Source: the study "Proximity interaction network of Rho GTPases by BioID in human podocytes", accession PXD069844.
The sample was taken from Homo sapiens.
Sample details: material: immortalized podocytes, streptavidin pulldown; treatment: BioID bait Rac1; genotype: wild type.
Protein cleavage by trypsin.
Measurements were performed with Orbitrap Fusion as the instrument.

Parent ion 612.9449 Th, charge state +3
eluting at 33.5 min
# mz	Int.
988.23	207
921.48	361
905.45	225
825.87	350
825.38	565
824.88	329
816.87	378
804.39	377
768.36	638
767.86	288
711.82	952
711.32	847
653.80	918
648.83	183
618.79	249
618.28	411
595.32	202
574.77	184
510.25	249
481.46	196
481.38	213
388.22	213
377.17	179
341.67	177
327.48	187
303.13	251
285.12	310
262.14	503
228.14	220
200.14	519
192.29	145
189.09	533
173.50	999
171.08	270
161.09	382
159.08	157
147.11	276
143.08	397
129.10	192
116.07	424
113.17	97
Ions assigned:
147.11	y1
262.14	y2
377.17	y3
804.39	y7
905.45	y8
510.25	y9++
574.77	y10++
618.28	y11++
653.80	y12++
711.32	y13++
767.86	y14++
824.88	y15++
189.09	b2
303.13	b3
129.10	y1-H2O
171.08	b2-H2O
285.12	b3-H2O
161.09	a2
159.08	int. AS
200.14	int. NL-CO
228.14	int. NL
711.82	y13++ iso1
825.38	y15++ iso1
Proposed peptide: STNLDASENTGNKQDDK
Chance of being right: 0.99
Close rivals: nothing close
Modified residues: none | Error: -0.2 ppm | Share of listed intensity explained: 62% | Backbone bonds with an ion: 12 of 16 | Protein: Protein ELYS (AHCTF1, Q8WYP5) | Taxon: Homo sapiens